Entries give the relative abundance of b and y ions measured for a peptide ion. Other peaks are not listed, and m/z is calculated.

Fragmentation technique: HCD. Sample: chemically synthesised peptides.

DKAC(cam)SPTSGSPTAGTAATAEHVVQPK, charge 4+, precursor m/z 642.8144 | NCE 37
147.113	15	y1
244.129	16	b2
244.166	100	y2
315.166	10	b3
330.145	2	b6(2+)
354.214	27	y6(2+)
372.224	9	y3
380.668	3	b7(2+)
454.253	5	y8(2+)
471.293	20	y4
475.197	18	b4
496.211	3	b10(2+)
504.777	11	y9(2+)
526.614	14	y16(3+)
540.296	11	y10(2+)
544.737	2	b11(2+)
562.229	29	b5
570.361	17	y5
575.814	15	y11(2+)
626.338	12	y12(2+)
637.325	7	y20(3+)
654.849	20	y13(2+)
690.367	23	y14(2+)
707.420	27	y6
740.891	12	y15(2+)
760.329	11	b7
789.418	15	y16(2+)
836.462	22	y7
847.361	6	b8
904.383	16	b9
907.500	27	y8
991.415	19	b10
1008.547	39	y9
1079.584	25	y10
1150.621	13	y11
1251.669	5	y12
1308.691	8	y13
1379.728	4	y14

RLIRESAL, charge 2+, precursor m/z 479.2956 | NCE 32
132.102	92	y1
203.139	41	y2
270.192	58	b2
334.714	43	b5(2+)
378.230	30	b6(2+)
383.277	38	b3
413.748	54	b7(2+)
575.315	21	y5
688.399	82	y6
801.483	100	y7

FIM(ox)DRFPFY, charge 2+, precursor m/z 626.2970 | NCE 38
182.081	60	y1
261.160	48	b2
329.150	25	y2
340.165	27	b5(2+)
408.195	10	b3
413.699	12	b6(2+)
426.202	43	y3
462.226	5	b7(2+)
573.271	12	y4
679.323	100	b5
729.372	50	y5
826.392	75	b6
844.399	67	y6
923.444	12	b7
991.434	95	y7
1070.513	8	b8
1104.518	8	y8

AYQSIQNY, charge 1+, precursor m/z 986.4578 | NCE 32
182.081	25	y1
235.108	62	b2
296.124	25	y2
363.166	92	b3
424.183	33	y3
450.198	100	b4
563.282	10	b5
691.341	4	b6
805.384	4	b7

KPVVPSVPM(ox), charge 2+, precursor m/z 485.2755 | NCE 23
166.053	4	y1
263.106	100	y2
325.223	1	b3
402.753	2	b8(2+)
424.292	13	b4
546.259	11	y5
608.377	2	b6
707.445	90	b7

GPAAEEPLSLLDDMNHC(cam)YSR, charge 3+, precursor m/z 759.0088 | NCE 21
155.081	17	b2
226.119	28	b3
297.156	28	b4
426.198	17	b5
555.241	22	b6
860.893	100	y14(2+)
925.414	56	y15(2+)
925.906	44	b17(2+)
989.935	72	y16(2+)
1025.454	50	y17(2+)
1060.972	33	y18(2+)

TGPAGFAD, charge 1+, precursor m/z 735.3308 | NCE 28
205.082	16	y2
256.129	42	b3
327.166	83	b4
352.150	6	y3
384.188	61	b5
409.172	16	y4
531.256	100	b6
577.262	72	y6
602.293	42	b7
634.283	9	y7

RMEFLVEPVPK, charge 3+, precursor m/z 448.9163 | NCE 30
147.113	12	y1
220.647	5	y4(2+)
244.166	100	y2
288.149	2	b2
339.176	1	b5(2+)
343.234	4	y3
417.191	36	b3
440.287	36	y4
564.260	82	b4
569.329	14	y5
668.398	26	y6
677.344	71	b5
776.412	20	b6
781.482	3	y7
905.455	4	b7

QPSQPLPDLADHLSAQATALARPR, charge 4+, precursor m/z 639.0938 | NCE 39
175.119	32	y1
226.119	17	b2
262.164	5	y7(3+)
272.172	31	y2
306.701	3	y5(2+)
313.151	36	b3
342.219	4	y6(2+)
392.743	5	y7(2+)
428.273	10	y3
464.600	13	y13(3+)
492.291	9	y9(2+)
499.310	8	y4
502.943	6	y14(3+)
526.622	4	y15(3+)
527.809	15	y10(2+)
564.316	15	y16(3+)
571.325	100	y11(2+)
602.659	9	y17(3+)
612.394	8	y5
627.867	70	y12(2+)
635.010	41	y18(3+)
651.346	3	b6
683.431	7	y6
696.397	95	y13(2+)
753.910	32	y14(2+)
784.479	9	y7
789.429	37	y15(2+)
845.971	33	y16(2+)
855.516	7	y8
885.444	3	b17(2+)
903.484	23	y17(2+)
952.011	55	y18(2+)
983.574	6	y9
1008.553	5	y19(2+)
1057.079	7	y20(2+)
1141.644	11	y11

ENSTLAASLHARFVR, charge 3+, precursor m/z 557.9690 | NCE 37
175.119	21	y1
244.093	6	b2
393.230	3	y6(2+)
421.256	4	y3
449.772	3	y7(2+)
493.288	12	y8(2+)
528.807	38	y9(2+)
564.325	100	y10(2+)
620.867	51	y11(2+)
648.394	2	y5
671.391	18	y12(2+)
714.907	29	y13(2+)
771.929	4	y14(2+)
785.453	2	y6

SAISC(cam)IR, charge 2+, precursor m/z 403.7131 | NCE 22
159.076	31	b2
175.119	4	y1
272.160	8	b3
288.203	2	y2
324.679	33	y5(2+)
359.193	2	b4
360.197	1	y6(2+)
448.234	15	y3
535.266	100	y4
648.350	73	y5
719.387	3	y6